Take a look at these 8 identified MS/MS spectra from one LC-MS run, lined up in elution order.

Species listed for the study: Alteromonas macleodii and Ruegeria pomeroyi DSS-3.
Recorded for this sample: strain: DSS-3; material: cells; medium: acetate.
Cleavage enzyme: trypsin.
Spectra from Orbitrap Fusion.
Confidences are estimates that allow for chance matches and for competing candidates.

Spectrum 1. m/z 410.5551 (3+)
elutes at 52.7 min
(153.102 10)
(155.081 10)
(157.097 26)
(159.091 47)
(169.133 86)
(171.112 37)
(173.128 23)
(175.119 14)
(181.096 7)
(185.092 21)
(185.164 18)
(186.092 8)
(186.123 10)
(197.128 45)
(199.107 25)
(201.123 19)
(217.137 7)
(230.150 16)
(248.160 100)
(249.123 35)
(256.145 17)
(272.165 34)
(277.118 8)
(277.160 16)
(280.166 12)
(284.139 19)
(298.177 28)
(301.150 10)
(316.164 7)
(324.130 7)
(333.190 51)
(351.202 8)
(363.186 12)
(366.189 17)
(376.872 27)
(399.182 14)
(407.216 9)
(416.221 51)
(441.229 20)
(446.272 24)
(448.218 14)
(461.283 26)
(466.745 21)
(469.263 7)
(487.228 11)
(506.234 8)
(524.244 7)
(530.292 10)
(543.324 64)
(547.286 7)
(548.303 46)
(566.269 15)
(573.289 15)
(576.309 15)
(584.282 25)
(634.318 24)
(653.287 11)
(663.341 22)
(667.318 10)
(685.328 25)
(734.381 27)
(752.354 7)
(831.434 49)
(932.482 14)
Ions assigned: 248.160 y2+ +TK; 363.186 y3+ +D; 548.303 y5+ +GK; 734.381 y6+ +W; 831.434 y7+ +P; 416.221 y7++; 932.482 y8+ +T; 466.745 y8++; 376.872 y10+++ +PV; 199.107 b2+ +TP; 298.177 b3+ +V; 230.150 y2-H2O+; 530.292 y5-H2O+; 407.216 y7-H2O++; 181.096 b2-H2O+; 280.166 b3-H2O+; 171.112 a2+; 301.150 int GKD; 487.228 int WGKD; 584.282 int PWGKD; 685.328 int PWGKDT; 159.091 Imm-W
Top candidate: TPVTPWGKDTK
Conf.: confident, 99%
Not ruled out: n/a
Formula: C56H88N14O17
From protein: Large ribosomal subunit protein uL2 (rplB, Q5LW59)

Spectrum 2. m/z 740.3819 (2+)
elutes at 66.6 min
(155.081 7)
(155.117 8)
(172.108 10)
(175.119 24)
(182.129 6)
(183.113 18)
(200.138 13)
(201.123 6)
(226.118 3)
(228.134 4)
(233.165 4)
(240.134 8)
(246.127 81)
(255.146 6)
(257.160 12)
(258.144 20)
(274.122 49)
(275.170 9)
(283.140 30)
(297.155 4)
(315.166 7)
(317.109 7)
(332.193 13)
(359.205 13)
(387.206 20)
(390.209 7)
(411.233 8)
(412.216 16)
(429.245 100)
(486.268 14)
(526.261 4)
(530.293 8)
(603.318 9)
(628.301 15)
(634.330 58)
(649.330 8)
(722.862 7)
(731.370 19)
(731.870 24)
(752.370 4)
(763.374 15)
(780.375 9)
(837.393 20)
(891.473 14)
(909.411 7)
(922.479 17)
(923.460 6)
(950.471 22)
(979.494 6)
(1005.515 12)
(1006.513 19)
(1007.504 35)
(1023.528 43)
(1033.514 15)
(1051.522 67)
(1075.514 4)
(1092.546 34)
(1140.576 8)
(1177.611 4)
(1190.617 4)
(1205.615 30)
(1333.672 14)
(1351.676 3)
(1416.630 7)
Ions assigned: 275.170 y2+ +QK; 332.193 y3+ +G; 429.245 y4+ +P; 530.293 y5+ +T; 486.268 b4+; 649.330 b5+ +Y; 780.375 b6+ +M; 837.393 b7+ +G; 950.471 b8+ +L; 1051.522 b9+ +T; 526.261 b9++; 1333.672 b12+ +PGQ; 257.160 y2-H2O+; 258.144 y2-NH3+; 315.166 y3-NH3+; 411.233 y4-H2O+; 412.216 y4-NH3+; 1033.514 b9-H2O+; 922.479 a8+; 1023.528 a9+; 731.370 parent-H2O++; 731.870 parent-NH3++; 283.140 int PGQ
Top candidate: RSIEYMGLTPGQK
Conf.: confident, 99%
Not ruled out: n/a
Formula: C64H106N18O20S
From protein: 3-isopropylmalate dehydratase large subunit (leuC, Q5LX06)

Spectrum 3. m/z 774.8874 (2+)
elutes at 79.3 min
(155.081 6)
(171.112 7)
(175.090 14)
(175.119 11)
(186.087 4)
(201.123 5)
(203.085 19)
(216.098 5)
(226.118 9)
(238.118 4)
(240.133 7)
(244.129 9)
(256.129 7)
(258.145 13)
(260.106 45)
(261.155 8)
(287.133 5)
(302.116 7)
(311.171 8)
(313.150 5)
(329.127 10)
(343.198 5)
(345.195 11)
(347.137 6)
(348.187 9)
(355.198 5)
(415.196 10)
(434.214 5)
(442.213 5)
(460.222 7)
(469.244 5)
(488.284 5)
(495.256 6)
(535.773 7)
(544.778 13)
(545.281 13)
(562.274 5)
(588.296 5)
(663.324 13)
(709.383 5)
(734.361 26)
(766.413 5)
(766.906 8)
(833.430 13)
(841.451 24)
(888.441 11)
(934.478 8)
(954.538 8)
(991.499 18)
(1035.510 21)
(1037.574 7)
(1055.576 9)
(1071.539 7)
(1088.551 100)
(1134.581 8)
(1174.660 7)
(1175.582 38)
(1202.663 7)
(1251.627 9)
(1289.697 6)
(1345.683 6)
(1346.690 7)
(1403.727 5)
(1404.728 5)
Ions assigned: 175.119 y1+ +R; 434.214 y3+ +MQ; 562.274 y4+ +Q; 663.324 y5+ +T; 734.361 y6+ +A; 833.430 y7+ +V; 934.478 y8+ +T; 991.499 y9+ +G; 1088.551 y10+ +P; 544.778 y10++; 1175.582 y11+ +S; 588.296 y11++; 1345.683 y13+ +GL; 203.085 b2+ +AM; 260.106 b3+ +G; 460.222 b5+ +LS; 535.773 y10-H2O++; 442.213 b5-H2O+; 175.090 a2+; 155.081 int PG; 171.112 int GL; 201.123 int LS; 238.118 int PGT-H2O; 240.133 int GLS-H2O; 256.129 int PGT; 258.145 int GLS; 355.198 int GLSP; 545.281 y10++ isotope; 1346.690 y13+ isotope
Top candidate: AMGLSPGTVATQMQR isolated at M+1
Conf.: probable, 90%
Not ruled out: n/a
Formula: C63H110N20O21S2

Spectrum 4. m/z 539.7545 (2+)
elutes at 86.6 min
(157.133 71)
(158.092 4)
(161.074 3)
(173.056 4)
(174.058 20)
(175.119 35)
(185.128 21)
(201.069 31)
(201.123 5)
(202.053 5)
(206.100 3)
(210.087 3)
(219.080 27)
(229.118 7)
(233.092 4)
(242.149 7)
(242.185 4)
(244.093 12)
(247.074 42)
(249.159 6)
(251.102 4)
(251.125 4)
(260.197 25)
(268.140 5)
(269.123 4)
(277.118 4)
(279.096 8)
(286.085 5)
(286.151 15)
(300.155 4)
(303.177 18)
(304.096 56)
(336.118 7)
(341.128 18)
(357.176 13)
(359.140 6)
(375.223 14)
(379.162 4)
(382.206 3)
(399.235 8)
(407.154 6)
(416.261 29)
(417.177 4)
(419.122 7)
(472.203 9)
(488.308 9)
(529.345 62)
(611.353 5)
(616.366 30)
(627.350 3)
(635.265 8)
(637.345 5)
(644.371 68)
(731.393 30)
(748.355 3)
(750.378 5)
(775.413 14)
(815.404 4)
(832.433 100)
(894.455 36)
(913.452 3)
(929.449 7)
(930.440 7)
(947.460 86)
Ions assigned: 175.119 y1+ +R; 303.177 y2+ +Q; 416.261 y3+ +L; 529.345 y4+ +L; 644.371 y5+ +D; 775.413 y6+ +M; 832.433 y7+ +G; 947.460 y8+ +D; 247.074 b2+ +MD; 304.096 b3+ +G; 158.092 y1-NH3+; 286.151 y2-NH3+; 399.235 y3-NH3+; 627.350 y5-NH3+; 815.404 y7-NH3+; 929.449 y8-H2O+; 930.440 y8-NH3+; 286.085 b3-H2O+; 219.080 a2+; 173.056 int DG; 201.123 int DL-CO; 229.118 int DL; 242.149 int LQ; 417.177 int GMDL; 419.122 int DGMD
Top candidate: MDGMDLLQR
Conf.: confident, 99%
Not ruled out: n/a
Formula: C43H75N13O15S2
From protein: DNA-binding response regulator ChvI (chvI, Q5LVJ1)
Probable second peptide in the scan: ALYDGALDLK (2+), giving 185.128 b2+; 260.197 y2+; 375.223 y3+; 488.308 y4+; 616.366 y6+; 731.393 y7+; 894.455 y8+

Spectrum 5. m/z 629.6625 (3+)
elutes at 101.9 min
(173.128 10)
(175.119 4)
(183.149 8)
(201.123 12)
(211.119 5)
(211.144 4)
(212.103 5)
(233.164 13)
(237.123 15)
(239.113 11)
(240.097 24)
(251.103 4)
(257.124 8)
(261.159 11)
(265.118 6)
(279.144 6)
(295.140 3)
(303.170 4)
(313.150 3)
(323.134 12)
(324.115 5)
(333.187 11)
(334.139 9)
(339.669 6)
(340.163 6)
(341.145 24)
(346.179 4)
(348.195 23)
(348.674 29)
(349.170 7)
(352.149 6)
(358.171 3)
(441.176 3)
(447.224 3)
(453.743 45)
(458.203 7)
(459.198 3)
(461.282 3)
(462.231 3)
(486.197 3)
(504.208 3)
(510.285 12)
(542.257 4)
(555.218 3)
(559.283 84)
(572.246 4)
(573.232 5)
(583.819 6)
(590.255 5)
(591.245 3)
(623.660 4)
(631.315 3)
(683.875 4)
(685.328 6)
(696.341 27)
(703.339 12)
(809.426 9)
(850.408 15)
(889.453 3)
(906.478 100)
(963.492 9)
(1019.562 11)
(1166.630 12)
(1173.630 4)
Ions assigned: 175.119 y1+ +R; 333.187 y3+ +TG; 462.231 y4+ +E; 559.283 y5+ +P; 696.341 y6+ +H; 348.674 y6++; 809.426 y7+ +I; 906.478 y8+ +P; 453.743 y8++; 1019.562 y9+ +L; 510.285 y9++; 1166.630 y10+ +F; 583.819 y10++; 683.875 y12++ +SI; 257.124 b2+ +QQ; 358.171 b3+ +T; 542.257 y5-NH3+; 339.669 y6-H2O++; 889.453 y8-NH3+; 239.113 b2-H2O+; 240.097 b2-NH3+; 340.163 b3-H2O+; 341.145 b3-NH3+; 504.208 b4-NH3+; 590.255 b5-H2O+; 591.245 b5-NH3+; 703.339 b6-H2O+; 850.408 b7-H2O+; 963.492 b8-H2O+; 1173.630 b10-H2O+; 623.660 parent-H2O+++; 173.128 int SI-CO; 183.149 int LP-CO; 201.123 int SI; 211.144 int LP; 233.164 int IF-CO; 237.123 int TY-CO; 251.103 int YS; 261.159 int IF; 265.118 int TY; 334.139 int TYS-H2O; 352.149 int TYS
Top candidate: QQTYSIFLPIHPETGR
Conf.: confident, 99%
Not ruled out: n/a
Formula: C86H131N23O25
From protein: Lysine--tRNA ligase (lysS, Q5LW87)

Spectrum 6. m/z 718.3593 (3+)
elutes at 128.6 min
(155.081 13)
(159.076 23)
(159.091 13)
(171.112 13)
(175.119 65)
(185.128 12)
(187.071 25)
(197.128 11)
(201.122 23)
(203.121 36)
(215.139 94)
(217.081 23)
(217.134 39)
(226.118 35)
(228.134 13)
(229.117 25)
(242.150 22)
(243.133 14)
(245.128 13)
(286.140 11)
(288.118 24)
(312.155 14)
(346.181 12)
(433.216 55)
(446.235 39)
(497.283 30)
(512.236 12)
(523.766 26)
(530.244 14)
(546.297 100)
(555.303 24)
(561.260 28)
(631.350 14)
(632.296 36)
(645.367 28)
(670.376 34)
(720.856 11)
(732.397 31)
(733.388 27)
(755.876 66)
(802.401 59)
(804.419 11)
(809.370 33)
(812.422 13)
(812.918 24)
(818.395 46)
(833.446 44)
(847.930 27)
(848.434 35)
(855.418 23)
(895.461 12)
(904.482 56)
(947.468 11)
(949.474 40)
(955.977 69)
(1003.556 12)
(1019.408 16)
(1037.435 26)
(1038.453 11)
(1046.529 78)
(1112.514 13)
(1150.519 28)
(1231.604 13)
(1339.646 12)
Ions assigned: 175.119 y1+ +R; 446.235 y4+ +EAA; 561.260 y5+ +D; 632.296 y6+ +A; 802.401 y8+ +GL; 949.474 y9+ +F; 1046.529 y10+ +P; 523.766 y10++; 1231.604 y12+ +NA; 809.370 b8+; 203.121 a2+; 242.150 int GLA
Top candidate: MVGSGMFVINAPFGLADEAAR
Conf.: probable, 90%
Not ruled out: n/a
Formula: C95H149N25O28S2
From protein: Ribosomal RNA large subunit methyltransferase J (rlmJ, Q5LWC1)

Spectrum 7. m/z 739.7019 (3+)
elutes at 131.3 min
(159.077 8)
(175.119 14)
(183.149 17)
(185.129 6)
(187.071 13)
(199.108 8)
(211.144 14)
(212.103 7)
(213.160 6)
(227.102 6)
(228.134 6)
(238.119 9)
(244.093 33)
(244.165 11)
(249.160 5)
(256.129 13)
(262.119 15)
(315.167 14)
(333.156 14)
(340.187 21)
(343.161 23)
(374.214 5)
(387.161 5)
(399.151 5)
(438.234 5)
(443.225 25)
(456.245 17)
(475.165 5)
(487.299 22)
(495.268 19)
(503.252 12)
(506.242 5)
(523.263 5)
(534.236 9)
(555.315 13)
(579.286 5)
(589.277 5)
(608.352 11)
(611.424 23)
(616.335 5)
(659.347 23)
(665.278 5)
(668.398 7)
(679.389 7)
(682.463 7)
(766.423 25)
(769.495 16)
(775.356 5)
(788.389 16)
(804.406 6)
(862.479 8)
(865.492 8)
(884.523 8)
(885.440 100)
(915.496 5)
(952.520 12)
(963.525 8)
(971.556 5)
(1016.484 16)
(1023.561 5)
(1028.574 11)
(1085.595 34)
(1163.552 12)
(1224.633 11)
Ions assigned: 175.119 y1+ +R; 374.214 y4+ +AGA; 487.299 y5+ +L; 659.347 y7+ +GD; 788.389 y8+ +E; 885.440 y9+ +P; 443.225 y9++; 1016.484 y10+ +M; 1163.552 y11+ +F; 775.356 y15++; 187.071 b2+ +DA; 244.093 b3+ +G; 343.161 b4+ +V; 456.245 b5+ +L; 555.315 b6+ +V; 668.398 b7+ +L; 438.234 b5-H2O+; 159.077 a2+; 315.167 a4+; 183.149 int LP-CO; 185.129 int LA; 199.108 int PE-CO; 211.144 int LP; 213.160 int VL; 227.102 int PE; 228.134 int AGV; 238.119 int PGT-H2O; 256.129 int PGT; 399.151 int PEGD; 534.236 int PGTMF; 665.278 int PGTMFM
Top candidate: DAGVLVLPGTMFMPEGDLAGAR
Conf.: probable, 90%
Not ruled out: n/a
Formula: C97H157N25O30S2
From protein: aspartate transaminase (SPO2144, Q5LRI4)
Probable second peptide in the scan: FNAVMAGLAASVGGSDSAPLLLR (3+), giving 262.119 b2+; 333.156 b3+; 611.424 y5+; 682.463 y6+; 769.495 y7+; 804.406 b8+; 884.523 y8+; 971.556 y9+; 1028.574 y10+; 1085.595 y11+

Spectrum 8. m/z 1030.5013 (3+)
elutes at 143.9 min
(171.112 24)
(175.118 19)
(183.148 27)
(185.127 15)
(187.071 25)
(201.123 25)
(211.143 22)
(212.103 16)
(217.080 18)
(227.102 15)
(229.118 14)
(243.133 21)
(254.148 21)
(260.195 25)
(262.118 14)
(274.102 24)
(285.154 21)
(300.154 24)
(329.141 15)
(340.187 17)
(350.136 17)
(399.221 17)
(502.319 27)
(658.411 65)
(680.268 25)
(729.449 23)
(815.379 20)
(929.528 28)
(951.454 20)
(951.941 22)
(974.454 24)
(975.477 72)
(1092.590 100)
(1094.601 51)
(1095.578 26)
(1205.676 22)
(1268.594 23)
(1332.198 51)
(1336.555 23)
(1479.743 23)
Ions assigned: 260.195 y2+ +IK; 502.319 y4+ +EI; 658.411 y6+ +GV; 729.449 y7+ +A; 929.528 y9+ +EA; 1092.590 y10+ +Y; 1205.676 y11+ +L; 171.112 b2+ +LG; 680.268 b6+; 274.102 int ESG; 300.154 int DAL; 350.136 int FSD; 399.221 int GVEI
Top candidate: LGYDC(cam)AIESGAGAAAGFSDALYEAAGVEIIK
Conf.: probable, 90%
Not ruled out: n/a
Formula: C136H209N33O47S
From protein: NAD(P) transhydrogenase subunit alpha (pntA, Q5LPM8)